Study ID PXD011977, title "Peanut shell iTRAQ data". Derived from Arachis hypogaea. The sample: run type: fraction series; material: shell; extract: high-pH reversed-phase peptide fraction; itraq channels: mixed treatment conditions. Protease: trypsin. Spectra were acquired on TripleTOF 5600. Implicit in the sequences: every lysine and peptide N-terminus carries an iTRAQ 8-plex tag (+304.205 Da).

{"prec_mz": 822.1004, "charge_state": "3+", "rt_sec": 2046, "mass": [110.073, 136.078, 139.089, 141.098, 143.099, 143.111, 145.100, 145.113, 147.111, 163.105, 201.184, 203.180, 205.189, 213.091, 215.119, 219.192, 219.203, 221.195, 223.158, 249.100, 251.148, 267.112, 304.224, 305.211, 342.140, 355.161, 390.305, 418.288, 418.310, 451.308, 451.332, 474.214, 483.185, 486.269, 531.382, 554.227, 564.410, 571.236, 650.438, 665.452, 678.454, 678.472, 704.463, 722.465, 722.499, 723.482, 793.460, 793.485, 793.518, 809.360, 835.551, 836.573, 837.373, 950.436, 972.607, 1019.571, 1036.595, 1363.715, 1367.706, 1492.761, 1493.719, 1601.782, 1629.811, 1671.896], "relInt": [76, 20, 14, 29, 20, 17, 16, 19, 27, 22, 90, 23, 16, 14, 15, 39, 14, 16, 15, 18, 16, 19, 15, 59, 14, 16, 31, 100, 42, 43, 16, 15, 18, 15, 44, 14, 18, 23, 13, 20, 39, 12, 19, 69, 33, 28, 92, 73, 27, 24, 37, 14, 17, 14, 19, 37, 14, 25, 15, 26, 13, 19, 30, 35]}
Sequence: LLFDPEQTDEHIGTLK
Reliability: very strong
Other contenders: none close
Modifications: only the fixed ones
Calculated mass: 2463.3471 Da
Precursor mass error: -27.4 ppm
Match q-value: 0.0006
Neutral mass: 2463.279 Da
Order taken from the database: L1-L2, P5-E6, Q7-D9, L15-K16
Explained peaks:
110.073  imm. H
355.161  internal PEQ
390.305  a1+
418.288  y5++
483.185  internal TDEH
531.382  b2+
564.410  y2+
571.236  internal PEQTD
665.452  y3+
678.454  b3+
704.463  y4-H2O+
722.465  y4+
793.485  b4+
835.551  y5+
972.607  y6+
1019.571  b6+
1363.715  b9+
1492.761  b10+
1629.811  b11+
1671.896  y12+